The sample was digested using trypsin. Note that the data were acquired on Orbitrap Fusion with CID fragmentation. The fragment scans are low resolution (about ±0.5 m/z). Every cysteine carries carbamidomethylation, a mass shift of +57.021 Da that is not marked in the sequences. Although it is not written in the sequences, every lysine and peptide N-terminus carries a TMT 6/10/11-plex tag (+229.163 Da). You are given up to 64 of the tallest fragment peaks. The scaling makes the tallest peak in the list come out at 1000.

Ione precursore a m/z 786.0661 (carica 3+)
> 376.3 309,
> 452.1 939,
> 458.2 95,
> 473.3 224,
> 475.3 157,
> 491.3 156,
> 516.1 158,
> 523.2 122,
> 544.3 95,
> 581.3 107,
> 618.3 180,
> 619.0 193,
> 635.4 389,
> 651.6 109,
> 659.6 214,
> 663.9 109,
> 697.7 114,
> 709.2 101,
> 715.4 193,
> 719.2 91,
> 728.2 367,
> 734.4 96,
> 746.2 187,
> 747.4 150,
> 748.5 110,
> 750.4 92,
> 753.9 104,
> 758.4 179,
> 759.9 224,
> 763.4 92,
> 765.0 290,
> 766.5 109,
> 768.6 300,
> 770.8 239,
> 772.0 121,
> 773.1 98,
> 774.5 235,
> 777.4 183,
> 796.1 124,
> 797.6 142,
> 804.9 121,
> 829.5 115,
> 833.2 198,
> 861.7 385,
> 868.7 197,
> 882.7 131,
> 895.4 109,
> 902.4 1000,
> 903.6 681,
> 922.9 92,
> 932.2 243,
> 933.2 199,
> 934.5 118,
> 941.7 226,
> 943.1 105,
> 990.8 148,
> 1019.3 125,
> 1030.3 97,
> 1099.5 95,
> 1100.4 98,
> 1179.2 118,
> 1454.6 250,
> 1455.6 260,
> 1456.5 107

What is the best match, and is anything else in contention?
SSSPASWSCFQPGLCVK
ID confidence: confident

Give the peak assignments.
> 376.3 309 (y1),
> 452.1 939 (y6^2+),
> 458.2 95 (n/a),
> 473.3 224 (b3-H2O),
> 475.3 157 (y2),
> 491.3 156 (b3),
> 516.1 158 (y7^2+),
> 523.2 122 (n/a),
> 544.3 95 (n/a),
> 581.3 107 (n/a),
> 618.3 180 (y3-NH3),
> 619.0 193 (n/a),
> 635.4 389 (y3),
> 651.6 109 (n/a),
> 659.6 214 (n/a),
> 663.9 109 (b10^2+),
> 697.7 114 (n/a),
> 709.2 101 (n/a),
> 715.4 193 (n/a),
> 719.2 91 (n/a),
> 728.2 367 (b11^2+),
> 734.4 96 (n/a),
> 746.2 187 (b6),
> 747.4 150 (n/a),
> 748.5 110 (n/a),
> 750.4 92 (n/a),
> 753.9 104 (n/a),
> 758.4 179 (n/a),
> 759.9 224 (n/a),
> 763.4 92 (n/a),
> 765.0 290 (n/a),
> 766.5 109 (n/a),
> 768.6 300 (n/a),
> 770.8 239 (n/a),
> 772.0 121 (n/a),
> 773.1 98 (n/a),
> 774.5 235 (n/a),
> 777.4 183 (n/a),
> 796.1 124 (n/a),
> 797.6 142 (n/a),
> 804.9 121 (b13^2+),
> 829.5 115 (n/a),
> 833.2 198 (n/a),
> 861.7 385 (b14^2+),
> 868.7 197 (n/a),
> 882.7 131 (n/a),
> 895.4 109 (n/a),
> 902.4 1000 (y6),
> 903.6 681 (n/a),
> 922.9 92 (n/a),
> 932.2 243 (n/a),
> 933.2 199 (n/a),
> 934.5 118 (n/a),
> 941.7 226 (b15^2+),
> 943.1 105 (n/a),
> 990.8 148 (n/a),
> 1019.3 125 (n/a),
> 1030.3 97 (n/a),
> 1099.5 95 (n/a),
> 1100.4 98 (n/a),
> 1179.2 118 (n/a),
> 1454.6 250 (b11),
> 1455.6 260 (b11 isotope),
> 1456.5 107 (n/a)